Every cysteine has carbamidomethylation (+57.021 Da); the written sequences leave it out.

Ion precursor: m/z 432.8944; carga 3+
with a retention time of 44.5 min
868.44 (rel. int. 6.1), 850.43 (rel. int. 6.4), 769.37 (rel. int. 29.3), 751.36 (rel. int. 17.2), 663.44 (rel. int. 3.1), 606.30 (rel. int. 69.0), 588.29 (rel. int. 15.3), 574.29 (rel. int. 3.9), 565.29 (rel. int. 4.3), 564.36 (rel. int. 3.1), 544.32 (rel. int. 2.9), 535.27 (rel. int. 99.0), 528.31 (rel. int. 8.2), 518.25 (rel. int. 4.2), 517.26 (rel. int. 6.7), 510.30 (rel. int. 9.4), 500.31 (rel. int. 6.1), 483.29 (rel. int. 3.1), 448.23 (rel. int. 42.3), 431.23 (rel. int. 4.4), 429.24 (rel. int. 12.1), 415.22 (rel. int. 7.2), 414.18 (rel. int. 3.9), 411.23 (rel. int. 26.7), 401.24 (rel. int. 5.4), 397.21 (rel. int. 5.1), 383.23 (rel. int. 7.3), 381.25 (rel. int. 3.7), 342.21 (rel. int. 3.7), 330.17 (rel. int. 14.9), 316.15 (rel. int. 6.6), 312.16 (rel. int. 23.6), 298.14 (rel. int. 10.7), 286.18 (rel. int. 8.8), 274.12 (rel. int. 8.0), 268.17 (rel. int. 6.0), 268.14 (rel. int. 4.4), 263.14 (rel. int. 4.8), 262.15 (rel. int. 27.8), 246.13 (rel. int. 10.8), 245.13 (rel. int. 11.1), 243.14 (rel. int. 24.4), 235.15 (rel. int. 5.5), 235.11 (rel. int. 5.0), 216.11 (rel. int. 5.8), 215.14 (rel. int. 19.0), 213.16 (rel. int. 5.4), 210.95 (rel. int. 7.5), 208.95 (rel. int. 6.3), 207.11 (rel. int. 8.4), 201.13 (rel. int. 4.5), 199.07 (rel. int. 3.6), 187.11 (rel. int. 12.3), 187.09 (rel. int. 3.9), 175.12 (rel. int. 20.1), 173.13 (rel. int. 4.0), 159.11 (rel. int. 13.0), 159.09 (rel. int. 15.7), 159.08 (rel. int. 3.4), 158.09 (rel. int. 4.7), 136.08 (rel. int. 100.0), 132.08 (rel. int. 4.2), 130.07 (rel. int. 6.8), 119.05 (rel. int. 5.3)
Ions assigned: y1 +R at 175.12, y2 +S at 262.15, y3 +W at 448.23, y4 +S at 535.27, y4++ at 268.14, y5 +A at 606.30, y6 +Y at 769.37, y7 +V at 868.44, b2 +LE at 243.14, b3 +S at 330.17, b4 +V at 429.24, b5 +V at 528.31, y1-NH3 at 158.09, y2-NH3 at 245.13, y3-NH3++ at 216.11, y4-H2O at 517.26, y5-H2O at 588.29, y6-H2O at 751.36, y7-H2O at 850.43, b3-H2O at 312.16, b4-H2O at 411.23, b5-H2O at 510.30, a2 at 215.14, a4 at 401.24, a5 at 500.31, internal-AS at 159.08, internal-SV-CO at 159.11, internal-SV at 187.11, internal-YA-CO at 207.11, internal-YA at 235.11, internal-VY-CO at 235.15, internal-SW-CO at 246.13, internal-VY at 263.14, internal-SVV-H2O at 268.17, internal-SW at 274.12, internal-SVV at 286.18, internal-ESV-H2O at 298.14, internal-ESV at 316.15, internal-ESVV at 415.22, immonium Y at 136.08, immonium W at 159.09
Peptide matches:
#1 LESVVYASWSR | 99%
Chemical formula: C59H89N15O18
Precursor mass error: +8.0 ppm
Source protein: Beta-1,3-galactosyl-O-glycosyl-glycoprotein beta-1,6-N-acetylglucosaminyltransferase (GCNT1, Q02742)
Position in protein: 182-192
Taxon: Homo sapiens
Residues whose order the peaks leave open: L1-E2

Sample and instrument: Origin (species): Homo sapiens. Digestion enzyme: trypsin. Which fragmentation method? HCD.